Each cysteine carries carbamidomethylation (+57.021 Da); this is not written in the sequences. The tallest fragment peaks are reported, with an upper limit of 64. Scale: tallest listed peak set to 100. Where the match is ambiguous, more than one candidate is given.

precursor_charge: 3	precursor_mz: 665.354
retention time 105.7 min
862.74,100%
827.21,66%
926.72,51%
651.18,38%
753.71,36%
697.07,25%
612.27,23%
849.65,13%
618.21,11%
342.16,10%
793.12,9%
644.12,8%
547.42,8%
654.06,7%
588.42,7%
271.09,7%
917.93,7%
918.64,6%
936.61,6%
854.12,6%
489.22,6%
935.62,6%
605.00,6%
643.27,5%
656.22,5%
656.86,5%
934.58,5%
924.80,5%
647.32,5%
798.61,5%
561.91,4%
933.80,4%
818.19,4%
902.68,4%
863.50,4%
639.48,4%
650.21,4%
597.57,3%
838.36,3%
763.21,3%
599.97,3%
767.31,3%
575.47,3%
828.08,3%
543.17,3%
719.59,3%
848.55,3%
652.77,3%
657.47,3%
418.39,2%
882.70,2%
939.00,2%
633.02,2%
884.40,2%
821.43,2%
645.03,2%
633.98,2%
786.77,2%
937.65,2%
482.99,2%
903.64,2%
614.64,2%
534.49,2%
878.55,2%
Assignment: [+43.0058]-VQAFLALDEERARAYAK (probable, 85%)
Modifications: carbamylation on the N-terminus; Calculated mass: 1993.0381 Da; Share of listed intensity explained: 52%; Cleavages seen: 5 of 16; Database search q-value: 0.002; Measured neutral mass: 1993.040 Da
Labelled peaks:
- y15 2+, 862.74
- y14 2+, 827.21
- y16 2+, 926.72
- y13 2+, 753.71
- y12 2+, 697.07
- y16 3+, 618.21
- b3, 342.16
- b2, 271.09
- b4, 489.22

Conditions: The biological material was derived from Bacillus subtilis subsp. subtilis str. 168. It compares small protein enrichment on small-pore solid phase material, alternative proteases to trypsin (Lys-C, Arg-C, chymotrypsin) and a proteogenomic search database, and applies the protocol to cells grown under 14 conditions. For digestion, trypsin was used. Fragmentation was done with CID. Expect fragment mass errors of up to 0.5 m/z.